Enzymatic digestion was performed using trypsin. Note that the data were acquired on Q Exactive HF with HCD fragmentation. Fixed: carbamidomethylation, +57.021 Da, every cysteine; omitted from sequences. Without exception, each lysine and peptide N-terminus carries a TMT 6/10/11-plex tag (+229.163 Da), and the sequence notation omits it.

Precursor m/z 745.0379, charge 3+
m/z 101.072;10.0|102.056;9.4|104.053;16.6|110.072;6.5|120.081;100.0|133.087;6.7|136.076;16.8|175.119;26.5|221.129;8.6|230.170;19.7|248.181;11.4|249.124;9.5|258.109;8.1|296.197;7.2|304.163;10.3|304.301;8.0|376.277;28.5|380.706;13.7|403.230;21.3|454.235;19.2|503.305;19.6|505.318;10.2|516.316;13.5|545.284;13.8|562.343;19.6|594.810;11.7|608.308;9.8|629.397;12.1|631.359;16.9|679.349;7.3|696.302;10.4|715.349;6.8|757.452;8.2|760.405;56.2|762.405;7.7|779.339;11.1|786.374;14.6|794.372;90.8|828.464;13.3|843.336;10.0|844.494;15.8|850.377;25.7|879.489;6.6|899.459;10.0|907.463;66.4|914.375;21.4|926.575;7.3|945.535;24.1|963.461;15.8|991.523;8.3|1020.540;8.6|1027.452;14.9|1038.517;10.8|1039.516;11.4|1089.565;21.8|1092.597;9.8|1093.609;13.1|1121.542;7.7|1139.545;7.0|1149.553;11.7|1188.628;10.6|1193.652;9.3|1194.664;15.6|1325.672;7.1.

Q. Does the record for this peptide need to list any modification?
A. Yes: oxidation on M12 and oxidation on M14.

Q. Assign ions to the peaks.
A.
175.119 → y1
304.163 → y2
696.302 → y6
843.336 → y7
914.375 → y8
1027.452 → y9
608.308 → b3
679.349 → b4
794.372 → b5
907.463 → b6
1020.540 → b7
779.339 → y7-CH4SO
850.377 → y8-CH4SO
963.461 → y9-CH4SO
1149.553 → y11-CH4SO
1089.565 → b8-H2O
1188.628 → b9-H2O
258.109 → int(AAD)
102.056 → Imm-E
104.053 → Imm-M
120.081 → Imm-F
230.170 → tag ion

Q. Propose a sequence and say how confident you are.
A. CFAADIISVLAM[+15.9949]TM[+15.9949]SGER (0.99)
Further peaks fit a co-eluting peptide: SSVQEFMTFTSQLIVER, charge 3, m/z 744.39; its peaks: y3 403.230, b3 503.305, y4 516.316, y5 629.397, b4 631.359, b5 760.405, y7 844.494, y8 945.535, b7 1038.517, y10 1193.652